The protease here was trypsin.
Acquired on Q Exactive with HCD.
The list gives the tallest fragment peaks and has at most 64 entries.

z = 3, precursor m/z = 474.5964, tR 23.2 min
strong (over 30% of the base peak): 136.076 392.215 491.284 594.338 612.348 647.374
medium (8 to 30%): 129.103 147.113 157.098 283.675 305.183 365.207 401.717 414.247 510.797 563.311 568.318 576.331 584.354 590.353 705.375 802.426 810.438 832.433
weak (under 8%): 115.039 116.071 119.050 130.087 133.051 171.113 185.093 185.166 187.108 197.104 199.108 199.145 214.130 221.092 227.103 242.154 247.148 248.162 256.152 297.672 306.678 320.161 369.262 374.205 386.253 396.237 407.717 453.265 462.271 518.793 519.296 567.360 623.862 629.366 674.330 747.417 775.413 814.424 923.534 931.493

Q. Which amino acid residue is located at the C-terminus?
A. It is lysine (K).

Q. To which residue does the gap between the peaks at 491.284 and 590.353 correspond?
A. A gap of 99.069 fits valine (V), residue mass 99.068.

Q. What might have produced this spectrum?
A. GRISPTYGVVSGTK
Probability correct: 99%

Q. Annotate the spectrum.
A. 116.071 -> y2-NH3++, 129.103 -> y1-H2O, 130.087 -> y1-NH3, 136.076 -> immonium Y, 147.113 -> y1, 157.098 -> internal GV, 171.113 -> internal PT-CO, 185.093 -> internal SP, 187.108 -> internal VS, 197.104 -> b2-NH3, 199.108 -> internal PT, 199.145 -> internal VV, 214.130 -> b2, 221.092 -> internal YG, 247.148 -> b5-H2O++, 248.162 -> y2, 256.152 -> b5++, 297.672 -> b6-H2O++, 305.183 -> y3, 306.678 -> b6++, 320.161 -> internal YGV, 374.205 -> y4-H2O, 386.253 -> a4, 392.215 -> y4, 396.237 -> b4-H2O, 407.717 -> b8-H2O++, 414.247 -> b4, 491.284 -> y5, 584.354 -> a6, 590.353 -> y6, 594.338 -> b6-H2O, 612.348 -> b6, 629.366 -> y7-H2O, 647.374 -> y7, 747.417 -> a7, 775.413 -> b7, 810.438 -> y8, 814.424 -> b8-H2O, 832.433 -> b8

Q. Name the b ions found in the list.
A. b2, b4, b5, b6, b7 and b8.

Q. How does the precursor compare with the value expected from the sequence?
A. m/z calculated: 474.5964. Resulting error: 0.0 ppm.

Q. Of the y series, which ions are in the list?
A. y1, y2, y3, y4, y5, y6, y7 and y8.